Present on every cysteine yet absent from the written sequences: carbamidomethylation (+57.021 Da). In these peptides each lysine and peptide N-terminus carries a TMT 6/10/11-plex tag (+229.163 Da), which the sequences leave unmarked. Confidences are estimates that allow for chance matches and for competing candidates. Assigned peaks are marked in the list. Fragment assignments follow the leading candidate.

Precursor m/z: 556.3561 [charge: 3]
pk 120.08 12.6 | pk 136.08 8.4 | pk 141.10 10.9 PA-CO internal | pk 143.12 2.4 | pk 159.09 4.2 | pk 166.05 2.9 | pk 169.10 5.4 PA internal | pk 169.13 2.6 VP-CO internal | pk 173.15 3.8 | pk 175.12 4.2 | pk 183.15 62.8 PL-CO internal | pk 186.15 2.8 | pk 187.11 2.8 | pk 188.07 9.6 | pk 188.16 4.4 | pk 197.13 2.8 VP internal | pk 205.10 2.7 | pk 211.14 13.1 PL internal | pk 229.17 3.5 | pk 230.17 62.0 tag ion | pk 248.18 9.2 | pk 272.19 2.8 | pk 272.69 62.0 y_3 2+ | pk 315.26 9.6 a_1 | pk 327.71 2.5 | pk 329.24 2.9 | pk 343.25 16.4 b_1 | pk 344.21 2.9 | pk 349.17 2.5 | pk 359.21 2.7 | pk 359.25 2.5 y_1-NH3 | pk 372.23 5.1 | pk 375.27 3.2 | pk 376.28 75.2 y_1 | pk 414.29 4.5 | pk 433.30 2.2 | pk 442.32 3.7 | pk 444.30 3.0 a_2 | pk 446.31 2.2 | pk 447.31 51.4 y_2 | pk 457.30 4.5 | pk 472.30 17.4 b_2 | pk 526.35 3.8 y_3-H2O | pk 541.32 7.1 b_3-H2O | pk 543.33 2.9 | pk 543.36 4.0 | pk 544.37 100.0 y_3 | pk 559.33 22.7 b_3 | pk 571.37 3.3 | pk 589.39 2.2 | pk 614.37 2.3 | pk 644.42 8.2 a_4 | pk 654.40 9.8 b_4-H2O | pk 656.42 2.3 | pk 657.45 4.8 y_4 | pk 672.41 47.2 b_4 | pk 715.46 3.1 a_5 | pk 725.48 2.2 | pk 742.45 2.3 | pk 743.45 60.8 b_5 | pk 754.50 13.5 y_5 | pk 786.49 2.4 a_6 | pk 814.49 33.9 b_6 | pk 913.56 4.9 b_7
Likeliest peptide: IESLAAVPLPAK - high, 99%
PTMs: only the fixed ones
Molecular formula: C72[13C]8H137N15[15N]2O20
Precursor mass error: +1.8 ppm
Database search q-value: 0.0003
Neutral mass: 1666.046 Da
Residues whose order the peaks leave open: none

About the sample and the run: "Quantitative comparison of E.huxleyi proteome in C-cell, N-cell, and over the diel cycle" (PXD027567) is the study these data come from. Derived from Emiliania huxleyi. Cleaved with trypsin. MS/MS on Q Exactive HF, fragmentation by HCD.